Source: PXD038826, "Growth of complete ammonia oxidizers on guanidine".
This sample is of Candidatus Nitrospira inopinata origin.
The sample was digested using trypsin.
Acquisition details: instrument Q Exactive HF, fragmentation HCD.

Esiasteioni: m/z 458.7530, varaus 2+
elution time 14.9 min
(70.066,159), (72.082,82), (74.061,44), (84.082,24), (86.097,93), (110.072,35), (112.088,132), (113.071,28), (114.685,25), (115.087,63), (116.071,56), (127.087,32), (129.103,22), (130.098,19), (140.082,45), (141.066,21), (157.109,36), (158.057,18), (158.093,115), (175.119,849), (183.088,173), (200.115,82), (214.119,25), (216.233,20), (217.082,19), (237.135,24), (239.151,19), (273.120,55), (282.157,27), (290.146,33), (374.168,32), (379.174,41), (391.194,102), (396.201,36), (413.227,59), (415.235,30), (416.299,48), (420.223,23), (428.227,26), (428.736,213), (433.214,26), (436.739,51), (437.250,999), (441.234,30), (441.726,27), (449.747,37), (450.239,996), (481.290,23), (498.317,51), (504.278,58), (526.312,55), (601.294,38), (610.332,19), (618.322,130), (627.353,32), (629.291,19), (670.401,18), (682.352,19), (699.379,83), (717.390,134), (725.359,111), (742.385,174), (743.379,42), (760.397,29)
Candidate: (+43.01)-RVNITDR, probability 0.90
Molecular formula: C36H65N15O13
Monoisotopic mass: 915.4886 Da
Mass error: +3.1 ppm
Matched intensity: 60%
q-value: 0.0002
Neutral mass: 915.491 Da
Labelled peaks:
(70.066,159) [unknown], (72.082,82) [imm V], (74.061,44) [imm T], (84.082,24) [unknown], (86.097,93) [imm L/I], (110.072,35) [unknown], (112.088,132) [imm R-NH3], (113.071,28) [unknown], (114.685,25) [unknown], (115.087,63) [unknown], (116.071,56) [unknown], (127.087,32) [unknown], (129.103,22) [unknown], (130.098,19) [unknown], (140.082,45) [unknown], (141.066,21) [unknown], (157.109,36) [y1-H2O], (158.057,18) [unknown], (158.093,115) [y1-NH3], (175.119,849) [y1], (183.088,173) [unknown], (200.115,82) [b1], (214.119,25) [int VN], (216.233,20) [unknown], (217.082,19) [int TD], (237.135,24) [unknown], (239.151,19) [unknown], (273.120,55) [y2-NH3], (282.157,27) [b2-NH3], (290.146,33) [y2], (374.168,32) [y3-NH3], (379.174,41) [unknown], (391.194,102) [y3], (396.201,36) [b3-NH3], (413.227,59) [b3], (415.235,30) [unknown], (416.299,48) [unknown], (420.223,23) [unknown], (428.227,26) [unknown], (428.736,213) [unknown], (433.214,26) [unknown], (436.739,51) [unknown], (437.250,999) [unknown], (441.234,30) [unknown], (441.726,27) [unknown], (449.747,37) [precursor-H2O(2+)], (450.239,996) [precursor-NH3(2+)], (481.290,23) [unknown], (498.317,51) [a4], (504.278,58) [y4], (526.312,55) [b4], (601.294,38) [y5-NH3], (610.332,19) [b5-NH3], (618.322,130) [y5], (627.353,32) [b5], (629.291,19) [unknown], (670.401,18) [unknown], (682.352,19) [unknown], (699.379,83) [y6-H2O], (717.390,134) [y6], (725.359,111) [b6-NH3], (742.385,174) [b6], (743.379,42) [unknown], (760.397,29) [unknown]